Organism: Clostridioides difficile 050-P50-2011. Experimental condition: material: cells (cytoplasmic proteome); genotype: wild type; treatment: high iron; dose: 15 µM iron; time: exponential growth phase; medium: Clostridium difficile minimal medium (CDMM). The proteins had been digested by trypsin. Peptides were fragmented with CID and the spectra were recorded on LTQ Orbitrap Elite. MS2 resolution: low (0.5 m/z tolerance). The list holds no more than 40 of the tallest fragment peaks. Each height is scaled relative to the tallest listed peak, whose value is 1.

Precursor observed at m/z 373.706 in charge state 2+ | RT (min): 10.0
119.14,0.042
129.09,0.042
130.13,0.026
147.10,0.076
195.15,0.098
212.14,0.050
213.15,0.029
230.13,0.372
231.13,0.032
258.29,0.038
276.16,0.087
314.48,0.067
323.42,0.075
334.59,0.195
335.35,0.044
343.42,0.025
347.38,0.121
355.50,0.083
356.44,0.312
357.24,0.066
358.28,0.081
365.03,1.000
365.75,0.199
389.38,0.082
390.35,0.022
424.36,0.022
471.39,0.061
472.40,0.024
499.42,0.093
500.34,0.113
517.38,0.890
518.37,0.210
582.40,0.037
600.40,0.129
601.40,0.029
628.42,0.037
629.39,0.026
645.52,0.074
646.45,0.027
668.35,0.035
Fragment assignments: y1 147.10 | y2 276.16 | y3 389.38 | y4 517.38 | b3 230.13 | b4 358.28 | b5 471.39 | b6 600.40 | y2-18 258.29 | y4-18 499.42 | y4-17 500.34 | b3-18 212.14 | b6-18 582.40 | prec-18(2+) 365.03 | y3 isotope 390.35 | b5 isotope 472.40 | y4 isotope 518.37
Putative peptide: GATQIEK, good, 85% / ASAGAIEK, speculative, 10%
Different peptides fit this precursor.
Theoretical neutral mass: 745.3970 Da
Bond coverage: 4 of 6
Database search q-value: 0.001
Source protein: histidine kinase (sphS, A0AAX3H282)
Protein's organism: Clostridioides difficile
Observed mass: 745.397 Da